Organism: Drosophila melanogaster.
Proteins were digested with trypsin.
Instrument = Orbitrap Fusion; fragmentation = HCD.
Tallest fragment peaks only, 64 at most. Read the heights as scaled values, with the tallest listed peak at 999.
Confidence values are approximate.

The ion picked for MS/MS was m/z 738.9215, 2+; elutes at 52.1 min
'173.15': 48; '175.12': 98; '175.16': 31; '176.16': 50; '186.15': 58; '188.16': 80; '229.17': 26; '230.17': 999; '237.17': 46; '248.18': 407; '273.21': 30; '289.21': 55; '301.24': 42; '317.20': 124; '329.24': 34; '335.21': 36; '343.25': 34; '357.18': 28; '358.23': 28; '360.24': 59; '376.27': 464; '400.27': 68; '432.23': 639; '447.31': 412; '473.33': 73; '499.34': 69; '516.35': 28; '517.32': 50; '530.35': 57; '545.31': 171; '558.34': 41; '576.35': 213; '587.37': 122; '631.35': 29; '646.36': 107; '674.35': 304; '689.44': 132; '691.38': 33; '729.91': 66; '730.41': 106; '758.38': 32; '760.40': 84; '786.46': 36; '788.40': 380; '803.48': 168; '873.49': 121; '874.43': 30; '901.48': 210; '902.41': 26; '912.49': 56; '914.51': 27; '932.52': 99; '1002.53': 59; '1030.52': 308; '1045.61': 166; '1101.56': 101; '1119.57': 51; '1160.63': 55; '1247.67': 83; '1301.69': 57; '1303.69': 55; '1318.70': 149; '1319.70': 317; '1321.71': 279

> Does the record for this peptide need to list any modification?
Yes. The peptide carries the following: a TMT 6/10/11-plex tag on the N-terminus and a TMT 6/10/11-plex tag on K9.

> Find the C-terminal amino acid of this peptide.
Lysine, written K.

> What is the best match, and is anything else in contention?
(tmt)-SDLENLEAK(tmt) [near certain]

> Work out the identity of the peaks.
ion	m/z
intact tag	230.17
b2	432.23
y1	376.27
y2	447.31
b5	788.40
b7	1030.52
b4	674.35
y3	576.35
b6	901.48
b3	545.31
y5	803.48
y7	1045.61
y4	689.44
b1	317.20
a6	873.49
a4	646.36
parent-NH3²⁺	730.41
b8	1101.56
y6	932.52
a5	760.40
parent-H2O²⁺	729.91
a7	1002.53
y8	1160.63
a1	289.21
a3	517.32
y3-H2O	558.34
y5-NH3	786.46
int(LEN)	357.18
y6-H2O	914.51

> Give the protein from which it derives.
B4, isoform A (B4, Q9VJX3), residues 708 to 716.

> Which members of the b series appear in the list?
b1, b2, b3, b4, b5, b6, b7 and b8.

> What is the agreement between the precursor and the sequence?
From the calculated m/z, 738.9191, an error of +3.2 ppm follows.